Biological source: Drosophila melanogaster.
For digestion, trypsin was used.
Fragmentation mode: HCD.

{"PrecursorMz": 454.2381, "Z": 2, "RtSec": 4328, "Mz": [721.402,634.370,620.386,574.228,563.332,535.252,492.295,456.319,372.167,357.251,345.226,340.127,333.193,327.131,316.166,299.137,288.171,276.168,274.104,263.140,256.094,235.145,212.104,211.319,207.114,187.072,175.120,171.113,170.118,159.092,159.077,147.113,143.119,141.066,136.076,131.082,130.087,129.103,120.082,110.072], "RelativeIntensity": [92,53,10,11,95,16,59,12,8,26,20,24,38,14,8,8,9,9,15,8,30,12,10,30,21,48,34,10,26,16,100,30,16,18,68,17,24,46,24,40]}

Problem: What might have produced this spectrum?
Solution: DASAAFAVR, high

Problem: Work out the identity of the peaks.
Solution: 120.082: immonium F | 143.119: int. AV-28 | 159.077: a2 | 171.113: int. AV | 175.120: y1 | 187.072: b2 | 256.094: b3-18 | 274.104: b3 | 327.131: b4-18 | 345.226: y3 | 492.295: y4 | 563.332: y5 | 634.370: y6 | 721.402: y7

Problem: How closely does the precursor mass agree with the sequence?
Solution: Calculation gives m/z 454.2352, hence an error of +6.3 ppm.

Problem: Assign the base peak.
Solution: m/z 159.077 = a2; the first 2 residues (DA), charge 1+, minus CO.